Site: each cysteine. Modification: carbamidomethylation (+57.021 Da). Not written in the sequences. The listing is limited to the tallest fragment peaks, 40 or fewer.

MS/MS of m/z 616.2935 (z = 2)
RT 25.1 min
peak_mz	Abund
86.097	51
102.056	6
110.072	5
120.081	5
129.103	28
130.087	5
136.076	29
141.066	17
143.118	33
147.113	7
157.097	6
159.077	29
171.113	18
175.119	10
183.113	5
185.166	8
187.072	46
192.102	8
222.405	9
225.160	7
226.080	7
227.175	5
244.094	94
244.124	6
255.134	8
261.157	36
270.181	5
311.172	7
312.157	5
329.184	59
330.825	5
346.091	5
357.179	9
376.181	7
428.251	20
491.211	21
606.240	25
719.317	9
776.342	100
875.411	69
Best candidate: GEGLVGIDDDNK, 0.99
PTMs: none
Elemental formula: C50H82N14O22
Calculated mass: 1230.5728 Da
Share of listed intensity explained: 81%
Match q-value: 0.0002
Protein: asparagine synthase (glutamine-hydrolyzing) (SMACR_05583, A0A8S8ZE15)
Organism: Sordaria macrospora
Neutral mass: 1230.572 Da
Assignments: immonium L/I 86.10, immonium E 102.06, y1-18 129.10, y1-17 130.09, GL-28 internal 143.12, y1 147.11, VG internal 157.10, a2 159.08, GL internal 171.11, b2 187.07, b3-18 226.08, b3 244.09, y2 261.16, GLV internal 270.18, a4 329.18, DDD internal 346.09, b4 357.18, y3 376.18, y4 491.21, y5 606.24, y6 719.32, y7 776.34, y8 875.41

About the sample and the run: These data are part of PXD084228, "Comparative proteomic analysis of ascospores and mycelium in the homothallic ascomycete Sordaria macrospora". The biological source of the sample is Sordaria macrospora. Mycelium (liquid SWG, 4 days) or ascospores (solid SWG, 9-12 days) ground in liquid nitrogen, lysed; 12% SDS-PAGE lanes cut into 6 slices, in-gel digestion, C18 STAGE tips; nanoLC C18 on Q Exactive HF, data-dependent top-10 HCD. Sample details: genotype: wild type; medium: SWG medium. Peptides were produced with trypsin as the protease. MS/MS on Q Exactive HF, fragmentation by HCD.